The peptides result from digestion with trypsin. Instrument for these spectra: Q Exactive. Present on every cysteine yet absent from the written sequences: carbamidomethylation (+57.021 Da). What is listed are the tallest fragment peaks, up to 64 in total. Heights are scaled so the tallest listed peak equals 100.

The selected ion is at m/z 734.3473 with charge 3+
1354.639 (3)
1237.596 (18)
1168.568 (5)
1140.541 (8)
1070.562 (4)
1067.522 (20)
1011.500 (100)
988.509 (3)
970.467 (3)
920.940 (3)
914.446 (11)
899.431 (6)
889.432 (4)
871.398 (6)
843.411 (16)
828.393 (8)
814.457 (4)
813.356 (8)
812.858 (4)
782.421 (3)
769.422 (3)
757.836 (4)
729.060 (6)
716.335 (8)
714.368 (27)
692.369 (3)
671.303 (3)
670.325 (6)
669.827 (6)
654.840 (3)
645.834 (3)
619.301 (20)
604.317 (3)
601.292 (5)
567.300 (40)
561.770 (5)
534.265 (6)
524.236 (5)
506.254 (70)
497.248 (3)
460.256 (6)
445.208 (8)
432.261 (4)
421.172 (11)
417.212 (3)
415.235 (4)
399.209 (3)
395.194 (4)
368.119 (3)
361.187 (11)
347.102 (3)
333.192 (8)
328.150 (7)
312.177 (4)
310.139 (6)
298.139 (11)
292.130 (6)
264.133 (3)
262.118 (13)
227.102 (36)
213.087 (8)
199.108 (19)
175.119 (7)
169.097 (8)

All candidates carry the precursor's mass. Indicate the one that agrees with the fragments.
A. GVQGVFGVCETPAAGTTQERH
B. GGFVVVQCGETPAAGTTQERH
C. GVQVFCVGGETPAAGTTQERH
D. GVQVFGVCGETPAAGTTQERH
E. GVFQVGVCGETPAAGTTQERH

B - GGFVVVQCGETPAAGTTQERH. Matched b and y ions stand at 8 for A, 15 for B, 9 for C, 10 for D and 10 for E.

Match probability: 90%
Labelled peaks: 312.177 = y2 | 670.325 = y5 | 828.393 = y7 | 899.431 = y8 | 970.467 = y9 | 1067.522 = y10 | 534.265 = y10++ | 1168.568 = y11 | 1354.639 = y13 | 757.836 = y14++ | 871.398 = y16++ | 920.940 = y17++ | 262.118 = b3 | 361.187 = b4 | 460.256 = b5 | 812.858 = y15-H2O++ | 813.356 = y15-NH3++ | 333.192 = a4 | 432.261 = a5